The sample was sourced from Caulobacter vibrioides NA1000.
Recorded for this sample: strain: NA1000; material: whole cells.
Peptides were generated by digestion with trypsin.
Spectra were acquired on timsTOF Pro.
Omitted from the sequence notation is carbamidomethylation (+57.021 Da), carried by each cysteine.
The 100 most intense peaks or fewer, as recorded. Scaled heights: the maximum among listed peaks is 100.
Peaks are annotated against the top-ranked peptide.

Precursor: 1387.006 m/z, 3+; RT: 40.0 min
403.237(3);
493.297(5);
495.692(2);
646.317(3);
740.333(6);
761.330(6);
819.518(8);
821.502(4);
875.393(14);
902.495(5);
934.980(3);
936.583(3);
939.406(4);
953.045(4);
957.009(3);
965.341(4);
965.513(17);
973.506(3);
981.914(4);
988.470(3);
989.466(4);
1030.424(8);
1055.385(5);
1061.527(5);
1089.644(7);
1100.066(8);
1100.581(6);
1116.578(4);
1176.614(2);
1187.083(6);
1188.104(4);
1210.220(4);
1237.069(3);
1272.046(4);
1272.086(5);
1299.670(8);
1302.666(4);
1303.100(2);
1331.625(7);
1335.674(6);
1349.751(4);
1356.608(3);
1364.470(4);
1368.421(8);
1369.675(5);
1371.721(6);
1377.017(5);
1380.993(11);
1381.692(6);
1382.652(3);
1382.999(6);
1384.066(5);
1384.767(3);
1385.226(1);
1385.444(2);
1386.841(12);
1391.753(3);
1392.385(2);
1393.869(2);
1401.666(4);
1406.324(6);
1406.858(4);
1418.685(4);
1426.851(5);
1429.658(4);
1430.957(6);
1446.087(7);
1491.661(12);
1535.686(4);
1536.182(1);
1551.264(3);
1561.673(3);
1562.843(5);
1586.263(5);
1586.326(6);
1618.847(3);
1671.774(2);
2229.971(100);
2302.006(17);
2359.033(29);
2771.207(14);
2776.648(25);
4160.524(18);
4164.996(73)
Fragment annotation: y3 403.237, y5 646.317, y6 761.330, y7 875.393, y8 988.470, y14 1561.673, y21 2229.971, y28²⁺ 1429.658, y30²⁺ 1535.686, b8 819.518, b10 1089.644, b19²⁺ 965.513, b22²⁺ 1100.066, b26²⁺ 1299.670, b32²⁺ 1586.263, b19-NH3²⁺ 957.009, parent-H2O³⁺ 1380.993, y8+i 989.466, y30²⁺+i 1536.182
Plausible peptides:
1. GHIAILTLNRPDAMNALGAPGDGDQVAAACEAINDDQDIR, probability 90%
Explained intensity: 32%; Bond coverage: 11 of 39; Source protein: 3-hydroxybutyryl-CoA dehydratase (CCNA_02658, A0A0H3CCN9); Precursor neutral mass: 4157.996 Da